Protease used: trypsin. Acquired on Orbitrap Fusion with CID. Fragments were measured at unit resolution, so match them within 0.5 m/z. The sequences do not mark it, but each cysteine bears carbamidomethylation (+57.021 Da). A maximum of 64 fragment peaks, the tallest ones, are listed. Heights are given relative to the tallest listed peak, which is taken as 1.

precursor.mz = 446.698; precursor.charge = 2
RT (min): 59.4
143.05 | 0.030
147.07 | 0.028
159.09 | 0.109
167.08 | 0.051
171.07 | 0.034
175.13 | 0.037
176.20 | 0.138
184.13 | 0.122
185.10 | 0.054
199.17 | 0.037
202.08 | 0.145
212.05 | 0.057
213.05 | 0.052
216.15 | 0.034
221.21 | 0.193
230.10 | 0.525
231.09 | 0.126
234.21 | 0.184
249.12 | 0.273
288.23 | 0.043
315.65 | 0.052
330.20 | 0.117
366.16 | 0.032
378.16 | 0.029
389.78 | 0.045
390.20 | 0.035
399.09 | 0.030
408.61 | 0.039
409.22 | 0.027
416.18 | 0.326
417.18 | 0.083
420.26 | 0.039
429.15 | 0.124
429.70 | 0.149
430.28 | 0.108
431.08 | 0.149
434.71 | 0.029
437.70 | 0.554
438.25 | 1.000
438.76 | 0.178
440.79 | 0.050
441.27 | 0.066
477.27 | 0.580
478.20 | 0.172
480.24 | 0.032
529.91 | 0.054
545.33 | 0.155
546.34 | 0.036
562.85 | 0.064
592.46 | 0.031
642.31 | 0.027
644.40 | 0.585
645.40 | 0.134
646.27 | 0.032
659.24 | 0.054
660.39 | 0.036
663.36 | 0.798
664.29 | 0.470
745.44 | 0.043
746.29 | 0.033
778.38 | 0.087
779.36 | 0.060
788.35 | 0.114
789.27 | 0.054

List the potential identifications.
NDWGWSK
Estimated confidence: 0.99

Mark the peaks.
663.36: y5
477.27: y4
437.70: p-H2O++
230.10: b2
416.18: b3
234.21: y2
478.20: y4 13C
202.08: a2
159.09: imm(W)
778.38: y6
417.18: b3 13C
212.05: b2-H2O
659.24: b5
420.26: y3
216.15: y2-H2O
399.09: b3-NH3
147.07: y1
642.31: b5-NH3